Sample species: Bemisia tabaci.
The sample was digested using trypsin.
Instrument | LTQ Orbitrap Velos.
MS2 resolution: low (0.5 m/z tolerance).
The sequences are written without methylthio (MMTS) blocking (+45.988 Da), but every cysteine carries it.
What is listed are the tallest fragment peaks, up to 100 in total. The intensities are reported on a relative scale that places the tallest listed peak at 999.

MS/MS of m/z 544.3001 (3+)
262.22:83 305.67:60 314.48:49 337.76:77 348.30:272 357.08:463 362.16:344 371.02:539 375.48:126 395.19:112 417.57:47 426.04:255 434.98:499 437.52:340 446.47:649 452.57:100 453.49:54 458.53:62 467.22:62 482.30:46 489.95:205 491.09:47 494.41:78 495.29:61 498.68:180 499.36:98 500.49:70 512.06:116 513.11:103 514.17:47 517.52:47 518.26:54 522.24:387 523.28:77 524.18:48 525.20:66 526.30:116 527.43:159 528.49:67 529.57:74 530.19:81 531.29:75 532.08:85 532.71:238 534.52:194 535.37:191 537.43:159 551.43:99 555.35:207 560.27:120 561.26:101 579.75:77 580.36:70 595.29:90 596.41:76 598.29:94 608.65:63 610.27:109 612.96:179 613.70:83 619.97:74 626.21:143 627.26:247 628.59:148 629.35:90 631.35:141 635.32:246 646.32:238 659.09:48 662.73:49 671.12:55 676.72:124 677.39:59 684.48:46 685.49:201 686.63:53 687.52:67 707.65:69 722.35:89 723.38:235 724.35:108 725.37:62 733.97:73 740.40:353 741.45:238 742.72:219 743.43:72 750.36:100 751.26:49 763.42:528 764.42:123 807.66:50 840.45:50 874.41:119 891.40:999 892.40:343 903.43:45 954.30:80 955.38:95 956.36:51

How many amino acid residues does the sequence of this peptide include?
Its length is 14 residues.

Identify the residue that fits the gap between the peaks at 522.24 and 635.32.
The gap equals 113.08 and corresponds to leucine or isoleucine (L/I), which has a residue mass of 113.08.

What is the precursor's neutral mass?
Take the m/z, subtract 1.00728, multiply what remains by 3, and you get 1629.878 Da.

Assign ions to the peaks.
522.24 is y4; 635.32 is y5 +L; 763.42 is y6 +Q; 891.40 is y7 +Q; 446.47 is y7^2+; 551.43 is y9^2+ +PI; 530.19 is b5; 627.26 is b6 +P; 740.40 is b7 +I; 371.02 is b7^2+; 434.98 is b8^2+ +Q; 498.68 is b9^2+ +Q; 555.35 is b10^2+ +L; 685.49 is b12^2+ +FL; 610.27 is b6-17; 722.35 is b7-18; 523.28 is y4 iso1; 764.42 is y6 iso1; 892.40 is y7 iso1

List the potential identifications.
QKASDPIQQLFLDK - high, 99%